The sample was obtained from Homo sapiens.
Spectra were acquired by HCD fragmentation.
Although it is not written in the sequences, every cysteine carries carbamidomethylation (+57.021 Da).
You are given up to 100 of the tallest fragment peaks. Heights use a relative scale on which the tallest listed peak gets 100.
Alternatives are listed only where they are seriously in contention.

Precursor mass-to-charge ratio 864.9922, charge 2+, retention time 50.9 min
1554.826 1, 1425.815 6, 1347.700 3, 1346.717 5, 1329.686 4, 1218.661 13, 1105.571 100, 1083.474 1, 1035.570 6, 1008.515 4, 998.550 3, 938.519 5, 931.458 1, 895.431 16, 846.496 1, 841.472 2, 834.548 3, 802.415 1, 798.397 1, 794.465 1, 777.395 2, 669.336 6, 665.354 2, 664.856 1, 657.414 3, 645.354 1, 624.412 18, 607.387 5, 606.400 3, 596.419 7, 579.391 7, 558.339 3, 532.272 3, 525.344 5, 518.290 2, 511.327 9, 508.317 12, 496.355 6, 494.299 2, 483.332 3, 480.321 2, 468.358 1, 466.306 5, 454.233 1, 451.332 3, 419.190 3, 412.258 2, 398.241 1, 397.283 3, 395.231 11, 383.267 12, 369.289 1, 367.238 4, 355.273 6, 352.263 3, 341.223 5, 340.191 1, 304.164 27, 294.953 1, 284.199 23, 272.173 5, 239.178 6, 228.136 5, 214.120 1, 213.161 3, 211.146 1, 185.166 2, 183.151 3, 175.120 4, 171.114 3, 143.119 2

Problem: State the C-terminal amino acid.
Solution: R (arginine).

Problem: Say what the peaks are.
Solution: y1+ +R 175.12, y2+ +E 304.16, y3+ +D 419.19, y4+ +I 532.27, y5+ +H 669.34, y7+ +PE 895.43, y8+ +L 1008.52, y9+ +P 1105.57, y10+ +L 1218.66, y11+ +Q 1346.72, b2+ +GL 171.11, b3+ +L 284.20, b4+ +V 383.27, b5+ +Q 511.33, b6+ +L 624.41, b8+ +PL 834.55, b13+ 1425.82, y11-NH3+ 1329.69, y11-H2O++ 664.86, y11-NH3++ 665.35, b5-NH3+ 494.30, b6-H2O+ 606.40, b6-NH3+ 607.39, a2+ 143.12, a4+ 355.27, a5+ 483.33, a6+ 596.42, LP-CO internal 183.15, LV-CO internal 185.17, LP internal 211.15, LV internal 213.16, VQ internal 228.14, LPE internal 340.19, LVQ internal 341.22

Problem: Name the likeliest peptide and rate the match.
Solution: GLLVQLPLPEHIDER, 0.99

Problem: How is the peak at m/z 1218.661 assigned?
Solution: m/z 1218.661 is y10+: the last 10 residues (LPLPEHIDER), charge 1+.

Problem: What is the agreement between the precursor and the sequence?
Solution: m/z calculated: 864.9858. Resulting error: +7.4 ppm.

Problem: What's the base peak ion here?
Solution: That peak, m/z 1105.571, is y9+: the last 9 residues (PLPEHIDER), charge 1+.